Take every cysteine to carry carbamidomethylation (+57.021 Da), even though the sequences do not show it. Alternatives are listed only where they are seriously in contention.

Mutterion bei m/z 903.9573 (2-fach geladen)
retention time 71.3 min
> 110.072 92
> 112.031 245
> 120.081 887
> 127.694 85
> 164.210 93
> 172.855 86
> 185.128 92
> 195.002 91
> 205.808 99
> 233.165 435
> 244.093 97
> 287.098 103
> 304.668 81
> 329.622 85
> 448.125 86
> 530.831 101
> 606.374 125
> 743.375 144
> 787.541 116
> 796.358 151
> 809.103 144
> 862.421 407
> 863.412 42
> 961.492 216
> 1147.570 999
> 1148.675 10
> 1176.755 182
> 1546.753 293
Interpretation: FLGDNIWVTLTEENR 0.90
Error: +2.9 ppm
Explained intensity: 64%
Backbone bonds with an ion: 4 of 14
Measured neutral mass: 1805.900 Da
Fragment annotation: 862.421 y7; 961.492 y8 +V; 1147.570 y9 +W; 1546.753 y13; 743.375 y6-H2O; 233.165 a2; 244.093 int(EN); 287.098 int(GDN); 120.081 F immonium

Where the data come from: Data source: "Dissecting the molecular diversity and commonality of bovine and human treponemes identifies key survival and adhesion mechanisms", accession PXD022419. Experimental condition: organism: Treponema pedis; material: cell pellet. The sample was digested using trypsin. Measurements were performed with Q Exactive as the instrument.